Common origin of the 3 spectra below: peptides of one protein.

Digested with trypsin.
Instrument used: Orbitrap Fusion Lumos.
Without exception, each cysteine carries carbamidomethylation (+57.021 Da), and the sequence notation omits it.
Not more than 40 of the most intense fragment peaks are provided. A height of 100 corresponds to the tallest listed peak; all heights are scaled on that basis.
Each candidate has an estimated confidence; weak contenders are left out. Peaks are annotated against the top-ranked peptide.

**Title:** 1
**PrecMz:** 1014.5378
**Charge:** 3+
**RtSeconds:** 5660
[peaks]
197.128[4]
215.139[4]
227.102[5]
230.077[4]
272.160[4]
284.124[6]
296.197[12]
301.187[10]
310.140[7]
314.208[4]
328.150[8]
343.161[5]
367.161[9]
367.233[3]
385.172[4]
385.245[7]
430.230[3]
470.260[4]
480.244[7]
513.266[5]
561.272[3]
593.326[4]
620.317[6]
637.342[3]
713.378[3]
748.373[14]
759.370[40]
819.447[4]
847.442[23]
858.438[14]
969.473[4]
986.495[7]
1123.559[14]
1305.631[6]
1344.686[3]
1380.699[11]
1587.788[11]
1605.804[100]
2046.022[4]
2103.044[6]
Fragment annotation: 301.187 [y(3)], 430.230 [y(4)], 561.272 [y(5)], 759.370 [y(7)], 858.438 [y(8)], 986.495 [y(9)], 1123.559 [y(10)], 1380.699 [y(13)], 1605.804 [y(15)], 2046.022 [y(19)], 2103.044 [y(20)], 215.139 [b(2)], 314.208 [b(3)], 385.245 [b(4)], 713.378 [b(7)], 969.473 [y(9)-NH3], 1587.788 [y(15)-H2O], 197.128 [b(2)-H2O], 296.197 [b(3)-H2O], 367.233 [b(4)-H2O], 227.102 [internal PE], 230.077 [internal DN], 272.160 [internal TVA], 284.124 [internal GPE], 310.140 [internal PET-H2O], 328.150 [internal PET], 343.161 [internal DNI], 385.172 [internal GPET], 620.317 [internal PQGSLH]
Rank 1: LTVAVDNILGPETIPQGSLHQVPTMEGPK
Estimated probability: 99%
Not ruled out: -

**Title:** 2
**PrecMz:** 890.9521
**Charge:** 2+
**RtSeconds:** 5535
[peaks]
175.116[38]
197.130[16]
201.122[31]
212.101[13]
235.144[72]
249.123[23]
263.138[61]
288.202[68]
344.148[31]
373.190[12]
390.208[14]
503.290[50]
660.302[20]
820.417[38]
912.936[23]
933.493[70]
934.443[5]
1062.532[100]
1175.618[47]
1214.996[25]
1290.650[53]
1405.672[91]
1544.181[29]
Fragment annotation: 175.116 [y(1)], 390.208 [y(4)], 820.417 [y(8)], 933.493 [y(9)], 1175.618 [y(11)], 1290.650 [y(12)], 1405.672 [y(13)], 263.138 [b(2)], 1062.532 [b(9)], 235.144 [a(2)]
Rank 1: VYIDDIELTTEVSGAR
Estimated probability: 99%
Not ruled out: -

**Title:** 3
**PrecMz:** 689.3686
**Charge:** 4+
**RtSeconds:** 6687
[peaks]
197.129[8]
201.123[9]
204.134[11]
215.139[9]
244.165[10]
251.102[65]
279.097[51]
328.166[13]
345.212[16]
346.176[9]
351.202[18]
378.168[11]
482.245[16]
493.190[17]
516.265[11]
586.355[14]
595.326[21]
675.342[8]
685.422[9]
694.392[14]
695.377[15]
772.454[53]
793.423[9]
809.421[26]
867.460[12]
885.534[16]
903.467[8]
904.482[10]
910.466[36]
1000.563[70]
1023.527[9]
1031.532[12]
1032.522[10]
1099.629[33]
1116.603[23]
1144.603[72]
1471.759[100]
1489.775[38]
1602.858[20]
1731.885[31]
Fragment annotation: 204.134 [y(2)], 351.202 [y(3)], 482.245 [y(4)], 694.392 [y(6)], 809.421 [y(7)], 910.466 [y(8)], 595.326 [b(5)], 1031.532 [b(9)], 516.265 [b(9)++], 1144.603 [b(10)], 1489.775 [b(13)], 1602.858 [b(14)], 1731.885 [b(15)], 1471.759 [b(13)-H2O], 793.423 [b(14)-NH3++], 197.129 [internal TI-H2O], 201.123 [internal VT], 215.139 [internal TI], 328.166 [internal PFT-H2O], 346.176 [internal PFT]
Rank 1: KVTEHEIGHLPFTIEITDVLMFGK
Estimated probability: 99%
Not ruled out: -

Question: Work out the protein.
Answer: Beta-glucuronidase (g.39279, A0A1B6FKQ2, Cuerna arida).

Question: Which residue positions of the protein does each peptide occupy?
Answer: KVTEHEIGHLPFTIEITDVLMFGK (159-182), LTVAVDNILGPETIPQGSLHQVPTMEGPK (186-214), VYIDDIELTTEVSGAR (241-256).

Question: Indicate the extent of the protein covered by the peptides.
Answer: 10% of the sequence (69 out of 677 residues).